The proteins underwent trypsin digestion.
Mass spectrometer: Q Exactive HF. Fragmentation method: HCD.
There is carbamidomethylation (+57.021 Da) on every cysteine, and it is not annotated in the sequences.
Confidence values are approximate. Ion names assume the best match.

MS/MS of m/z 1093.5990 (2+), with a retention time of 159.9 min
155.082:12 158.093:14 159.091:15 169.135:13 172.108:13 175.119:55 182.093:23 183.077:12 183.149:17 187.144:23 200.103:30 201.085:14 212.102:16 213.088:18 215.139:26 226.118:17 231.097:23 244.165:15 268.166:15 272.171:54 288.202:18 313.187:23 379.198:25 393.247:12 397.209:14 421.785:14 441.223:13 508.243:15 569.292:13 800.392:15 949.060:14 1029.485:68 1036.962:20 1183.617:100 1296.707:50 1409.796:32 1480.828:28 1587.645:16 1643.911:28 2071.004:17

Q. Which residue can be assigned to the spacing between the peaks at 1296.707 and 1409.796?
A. It works out to 113.089, which fits leucine or isoleucine (L/I) (residue mass 113.084).

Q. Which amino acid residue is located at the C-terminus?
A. Arginine, i.e. R.

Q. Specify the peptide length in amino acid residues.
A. Residue count: 19.

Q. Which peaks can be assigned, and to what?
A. 175.119 y1, 441.223 y3, 1183.617 y10, 1296.707 y11, 1409.796 y12, 1480.828 y13, 1643.911 y14, 200.103 b2, 313.187 b3, 158.093 y1-NH3, 182.093 b2-H2O, 183.077 b2-NH3, 397.209 b4-NH3, 172.108 a2, 187.144 internal-LT-CO, 213.088 internal-TE-H2O, 215.139 internal-LT, 231.097 internal-TE, 268.166 internal-PLG

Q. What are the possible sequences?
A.
- QALTEYAILPLGSQFIHER [strong]

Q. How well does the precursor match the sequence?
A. Referenced to the computed m/z of 1093.5839, the error is +13.9 ppm.

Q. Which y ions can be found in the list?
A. y1, y3, y10, y11, y12, y13 and y14.

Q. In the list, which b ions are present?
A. b2 and b3.